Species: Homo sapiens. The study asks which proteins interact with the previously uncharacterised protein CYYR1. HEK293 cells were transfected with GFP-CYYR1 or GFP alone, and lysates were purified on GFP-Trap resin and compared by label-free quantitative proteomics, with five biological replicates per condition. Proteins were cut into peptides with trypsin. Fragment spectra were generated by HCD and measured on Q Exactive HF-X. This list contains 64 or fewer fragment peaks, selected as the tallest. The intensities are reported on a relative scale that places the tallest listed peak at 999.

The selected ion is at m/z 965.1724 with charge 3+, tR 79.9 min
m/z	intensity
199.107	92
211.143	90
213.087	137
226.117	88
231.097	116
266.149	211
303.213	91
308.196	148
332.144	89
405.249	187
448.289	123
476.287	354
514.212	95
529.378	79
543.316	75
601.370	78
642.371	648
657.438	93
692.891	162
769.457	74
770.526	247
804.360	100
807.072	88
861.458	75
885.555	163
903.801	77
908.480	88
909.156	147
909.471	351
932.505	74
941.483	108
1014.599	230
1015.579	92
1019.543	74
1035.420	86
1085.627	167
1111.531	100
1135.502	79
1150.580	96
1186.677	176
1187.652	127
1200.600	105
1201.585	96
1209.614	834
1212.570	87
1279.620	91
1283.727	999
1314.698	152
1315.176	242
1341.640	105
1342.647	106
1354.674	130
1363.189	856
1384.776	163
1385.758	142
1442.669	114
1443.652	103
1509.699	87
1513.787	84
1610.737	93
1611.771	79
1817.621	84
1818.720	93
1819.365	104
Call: APPPLPPVYSMETETPTAEDIQLLKR
Confidence: near certain, 98%
Alternative assignments: -
Mods: none | Molecular formula: C130H209N31O41S | Mass error: +0.4 ppm | Bonds covered: 19 of 25 | Taxon: Homo sapiens
Marked peaks:
199.107	92	TP internal
211.143	90	PL internal
213.087	137	ET-H2O internal
226.117	88	unknown
231.097	116	ET internal
266.149	211	b3
303.213	91	y2
308.196	148	PPL internal
332.144	89	TET internal
405.249	187	PPPL internal
448.289	123	a5
476.287	354	b5
514.212	95	PTAED internal
529.378	79	y4
543.316	75	y9^2
601.370	78	PPLPPV internal
642.371	648	y11^2
657.438	93	y5
692.891	162	y12^2
769.457	74	b8
770.526	247	y6
804.360	100	unknown
807.072	88	unknown
861.458	75	unknown
885.555	163	y7
903.801	77	unknown
908.480	88	unknown
909.156	147	unknown
909.471	351	unknown
932.505	74	b9
941.483	108	y25^3
1014.599	230	y8
1015.579	92	unknown
1019.543	74	b10
1035.420	86	unknown
1085.627	167	y9
1111.531	100	unknown
1135.502	79	unknown
1150.580	96	b11
1186.677	176	y10
1187.652	127	unknown
1200.600	105	y21-H2O^2
1201.585	96	unknown
1209.614	834	y21^2
1212.570	87	unknown
1279.620	91	b12
1283.727	999	y11
1314.698	152	y23^2
1315.176	242	unknown
1341.640	105	unknown
1342.647	106	unknown
1354.674	130	y24-NH3^2
1363.189	856	y24^2
1384.776	163	y12
1385.758	142	unknown
1442.669	114	unknown
1443.652	103	unknown
1509.699	87	b14
1513.787	84	unknown
1610.737	93	unknown
1611.771	79	unknown
1817.621	84	unknown
1818.720	93	unknown
1819.365	104	unknown